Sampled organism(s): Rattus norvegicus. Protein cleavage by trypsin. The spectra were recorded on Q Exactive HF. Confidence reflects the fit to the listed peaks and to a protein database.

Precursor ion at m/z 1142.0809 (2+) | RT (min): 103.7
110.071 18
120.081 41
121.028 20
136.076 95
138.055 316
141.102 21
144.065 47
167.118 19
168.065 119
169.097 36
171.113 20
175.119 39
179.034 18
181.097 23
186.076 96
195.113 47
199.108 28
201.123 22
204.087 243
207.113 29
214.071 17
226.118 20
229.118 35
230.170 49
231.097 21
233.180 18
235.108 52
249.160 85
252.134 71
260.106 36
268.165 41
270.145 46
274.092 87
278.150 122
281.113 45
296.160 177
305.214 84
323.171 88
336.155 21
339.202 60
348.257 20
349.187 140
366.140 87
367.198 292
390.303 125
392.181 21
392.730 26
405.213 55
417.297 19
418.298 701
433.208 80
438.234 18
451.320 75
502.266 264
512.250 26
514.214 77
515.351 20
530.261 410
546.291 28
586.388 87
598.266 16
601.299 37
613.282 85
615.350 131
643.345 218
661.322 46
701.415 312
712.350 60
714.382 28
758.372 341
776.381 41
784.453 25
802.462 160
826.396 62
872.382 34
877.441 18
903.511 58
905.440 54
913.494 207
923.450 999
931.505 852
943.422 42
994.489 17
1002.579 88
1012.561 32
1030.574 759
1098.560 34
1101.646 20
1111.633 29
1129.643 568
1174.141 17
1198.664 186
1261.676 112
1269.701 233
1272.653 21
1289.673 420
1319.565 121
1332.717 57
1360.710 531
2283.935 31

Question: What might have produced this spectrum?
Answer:
1. [TMTpro]-LPADTEVVC[Carbamidomethyl]APPTAYIDF (high)

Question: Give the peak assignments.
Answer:
imm. F 120.08
imm. Y 136.08
internal PA-CO 141.10
internal PP-CO 167.12
internal PA 169.10
internal PT-CO 171.11
internal PT-H2O 181.10
internal PP 195.11
internal PT 199.11
internal EV-CO 201.12
internal AY-CO 207.11
internal EV 229.12
internal TE 231.10
internal AY 235.11
internal PTA-H2O 252.13
internal VC[Carbamidomethyl] 260.11
internal PTA 270.15
internal PPT-H2O 278.15
y2 281.11
internal PPT 296.16
whole tag 305.21
internal TAY 336.16
internal APPT 367.20
a1 390.30
internal YID 392.18
b1 418.30
internal PTAY 433.21
internal PADTE 514.21
b2 515.35
internal PPTAY 530.26
internal PTAYI 546.29
b3 586.39
internal PADTEV 613.28
internal PPTAYI 643.35
internal PTAYID 661.32
b4 701.42
b5-H2O 784.45
b5 802.46
y7 826.40
a6 903.51
y8-H2O 905.44
b6-H2O 913.49
y8 923.45
b6 931.51
y9 994.49
a7 1002.58
b7-H2O 1012.56
b7 1030.57
a8 1101.65
b8-H2O 1111.63
b8 1129.64
a9 1261.68
b9 1289.67
a10 1332.72
b10 1360.71

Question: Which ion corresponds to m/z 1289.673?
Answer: It is b9 at m/z 1289.673: the first 9 residues (LPADTEVVC), charge 1+.

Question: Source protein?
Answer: Triosephosphate isomerase (Tpi1, P48500), residues 34 to 51 (not unique: other genes encoding it, 1).